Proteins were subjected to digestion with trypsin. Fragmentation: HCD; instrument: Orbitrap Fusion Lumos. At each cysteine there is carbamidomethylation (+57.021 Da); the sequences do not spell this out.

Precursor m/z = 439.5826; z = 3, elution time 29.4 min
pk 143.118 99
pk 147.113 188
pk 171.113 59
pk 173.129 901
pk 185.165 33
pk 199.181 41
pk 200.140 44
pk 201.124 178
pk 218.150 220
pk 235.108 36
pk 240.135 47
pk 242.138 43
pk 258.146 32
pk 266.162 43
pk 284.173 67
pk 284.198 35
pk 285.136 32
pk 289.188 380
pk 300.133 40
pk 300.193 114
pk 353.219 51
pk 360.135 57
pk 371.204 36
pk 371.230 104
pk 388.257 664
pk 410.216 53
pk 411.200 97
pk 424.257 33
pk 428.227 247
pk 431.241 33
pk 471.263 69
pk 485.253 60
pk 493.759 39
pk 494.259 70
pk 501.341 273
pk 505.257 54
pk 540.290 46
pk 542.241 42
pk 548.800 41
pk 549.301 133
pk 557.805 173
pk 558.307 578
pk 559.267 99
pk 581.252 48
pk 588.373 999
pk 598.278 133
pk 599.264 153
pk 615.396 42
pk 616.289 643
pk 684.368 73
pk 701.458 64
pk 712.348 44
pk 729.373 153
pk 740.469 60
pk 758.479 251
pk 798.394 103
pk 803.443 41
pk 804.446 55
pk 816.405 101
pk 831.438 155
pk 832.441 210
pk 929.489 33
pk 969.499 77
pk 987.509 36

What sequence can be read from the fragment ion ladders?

The neutral mass calculated from the precursor m/z 439.5826 and charge 3+ is 1315.726 Da.

The y-ion series, read from the C-terminus, with a start of 19.018 (water plus a proton):
y1 147.113: +128.095 = K
y2 218.150: +71.037 = A
y3 289.188: +71.038 = A
y4 388.257: +99.069 = V
y5 501.341: +113.084 = L/I
y6 588.373: +87.032 = S
y7 701.458: +113.085 = L/I
y8 758.479: +57.021 = G
How far from the last y ion to MH+? 558.25 = a gap, left open

b series | from N-terminus | start H+ (1.007):
b ion 371.204: +370.197 = a gap, left open
b ion 428.227: +57.023 = G
b ion 559.267: +131.040 = M
b ion 616.289: +57.022 = G
b ion 729.373: +113.084 = L/I
b ion 816.405: +87.032 = S
b ion 929.489: +113.084 = L/I

Reading, N- to C-terminus: (370.197 Da)GMGLSLVAAK (unresolved stretches are given as masses). L = Leu or Ile.

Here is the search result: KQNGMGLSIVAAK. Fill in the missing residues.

The gap of 370.197 is KQN, calculated 370.196.
Whole peptide: calculated 1315.728 Da, measured 1315.726.

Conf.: very high, 99%
Marked peaks:
m/z 147.113: y(1)
m/z 218.150: y(2)
m/z 289.188: y(3)
m/z 388.257: y(4)
m/z 501.341: y(5)
m/z 588.373: y(6)
m/z 701.458: y(7)
m/z 758.479: y(8)
m/z 371.204: b(3)
m/z 428.227: b(4)
m/z 559.267: b(5)
m/z 616.289: b(6)
m/z 729.373: b(7)
m/z 816.405: b(8)
m/z 929.489: b(9)
m/z 200.140: y(2)-H2O
m/z 201.124: y(2)-NH3
m/z 371.230: y(4)-NH3
m/z 740.469: y(8)-H2O
m/z 240.135: b(2)-NH3
m/z 410.216: b(4)-H2O
m/z 411.200: b(4)-NH3
m/z 542.241: b(5)-NH3
m/z 598.278: b(6)-H2O
m/z 599.264: b(6)-NH3
m/z 300.133: b(6)-NH3++
m/z 712.348: b(7)-NH3
m/z 798.394: b(8)-H2O
m/z 143.118: internal GL-CO
m/z 171.113: internal GL
m/z 258.146: internal GLS
m/z 284.198: internal IVA
m/z 300.193: internal SIV
m/z 360.135: internal NGMG